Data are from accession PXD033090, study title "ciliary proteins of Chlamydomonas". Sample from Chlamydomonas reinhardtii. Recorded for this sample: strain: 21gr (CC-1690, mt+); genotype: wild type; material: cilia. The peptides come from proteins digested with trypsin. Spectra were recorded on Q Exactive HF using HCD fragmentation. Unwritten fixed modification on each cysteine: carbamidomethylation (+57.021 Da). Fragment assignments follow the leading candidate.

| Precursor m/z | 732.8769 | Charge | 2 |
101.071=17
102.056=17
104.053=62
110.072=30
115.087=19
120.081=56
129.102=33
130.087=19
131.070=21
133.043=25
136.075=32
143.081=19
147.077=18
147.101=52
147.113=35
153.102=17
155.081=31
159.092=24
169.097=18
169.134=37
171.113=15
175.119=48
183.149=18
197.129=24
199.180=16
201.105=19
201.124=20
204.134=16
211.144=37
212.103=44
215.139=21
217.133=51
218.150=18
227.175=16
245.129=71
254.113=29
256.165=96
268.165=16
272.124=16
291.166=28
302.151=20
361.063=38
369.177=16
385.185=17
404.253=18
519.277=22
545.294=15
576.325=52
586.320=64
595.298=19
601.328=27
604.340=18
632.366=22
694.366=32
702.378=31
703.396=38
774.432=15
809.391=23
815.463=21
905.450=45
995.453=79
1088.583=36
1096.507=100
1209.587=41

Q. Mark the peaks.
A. 175.12 = y1; 595.30 = y4; 694.37 = y5; 809.39 = y6; 995.45 = y8; 1096.51 = y9; 1209.59 = y10; 143.08 = b2; 256.17 = b3; 115.09 = a2; 102.06 = Imm-E; 120.08 = Imm-F; 159.09 = Imm-W

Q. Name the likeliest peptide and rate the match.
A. AAILTGEDVSFWR, 99%